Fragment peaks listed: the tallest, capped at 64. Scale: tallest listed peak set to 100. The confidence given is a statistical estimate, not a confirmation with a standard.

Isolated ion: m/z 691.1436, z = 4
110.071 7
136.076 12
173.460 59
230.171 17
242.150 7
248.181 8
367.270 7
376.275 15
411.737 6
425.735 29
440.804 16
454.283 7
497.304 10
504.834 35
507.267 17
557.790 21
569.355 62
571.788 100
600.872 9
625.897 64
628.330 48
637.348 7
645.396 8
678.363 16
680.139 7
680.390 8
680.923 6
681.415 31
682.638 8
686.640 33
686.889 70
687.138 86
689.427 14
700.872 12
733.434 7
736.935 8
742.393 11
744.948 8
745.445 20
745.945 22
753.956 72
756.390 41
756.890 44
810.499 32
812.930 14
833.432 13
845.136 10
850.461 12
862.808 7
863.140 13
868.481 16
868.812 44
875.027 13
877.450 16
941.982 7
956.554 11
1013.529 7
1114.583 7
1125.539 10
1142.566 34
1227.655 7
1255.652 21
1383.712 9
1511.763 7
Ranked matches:
1. [+229.1629]-RFSTEYELQQLEQFK[+229.1629]K[+229.1629] | almost certain, 99%
Mods: a TMT 6/10/11-plex tag on the N-terminus, a TMT 6/10/11-plex tag on K15 and a TMT 6/10/11-plex tag on K16
Chemical formula: C118[13C]12H204N27[15N]3O35
Calculated mass: 2760.5419 Da
Error: +1.2 ppm
Explained intensity: 76%
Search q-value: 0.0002
Organism: Homo sapiens
Observed mass: 2760.545 Da
Order not fixed by the main ion series: R1-E5
Assigned peaks:
| m/z | ion |
|---|---|
| 376.275 | y1 +K[+229.1629] |
| 367.270 | y2++ +K[+229.1629] |
| 440.804 | y3++ +F |
| 504.834 | y4++ +Q |
| 569.355 | y5++ +E |
| 625.897 | y6++ +L |
| 753.956 | y8++ +QQ |
| 810.499 | y9++ +L |
| 875.027 | y10++ +E |
| 956.554 | y11++ +Y |
| 850.461 | b5 |
| 425.735 | b5++ |
| 1013.529 | b6 +Y |
| 507.267 | b6++ |
| 1142.566 | b7 +E |
| 571.788 | b7++ |
| 1255.652 | b8 +L |
| 628.330 | b8++ |
| 1383.712 | b9 +Q |
| 1511.763 | b10 +Q |
| 756.390 | b10++ |
| 812.930 | b11++ +L |
| 877.450 | b12++ +E |
| 680.923 | y7-H2O++ |
| 681.415 | y7-NH3++ |
| 744.948 | y8-H2O++ |
| 745.445 | y8-NH3++ |
| 833.432 | b5-NH3 |
| 1125.539 | b7-NH3 |
| 1227.655 | a8 |
| 686.640 | parent-H2O++++ |
| 686.889 | parent-NH3++++ |
| 242.150 | int(LQ) |
| 136.076 | Imm-Y |
| 230.171 | whole tag |
| 687.138 | parent-NH3++++ 13C |
| 745.945 | y8-NH3++ 13C |
| 756.890 | b10++ 13C |

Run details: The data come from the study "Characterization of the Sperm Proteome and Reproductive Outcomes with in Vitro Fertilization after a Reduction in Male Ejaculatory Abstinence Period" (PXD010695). Origin (species): Homo sapiens. Sample conditions: material: sperm from semen; clinical group: normal. Peptides were generated by digestion with trypsin. Precursors were fragmented using HCD; instrument: Orbitrap Fusion.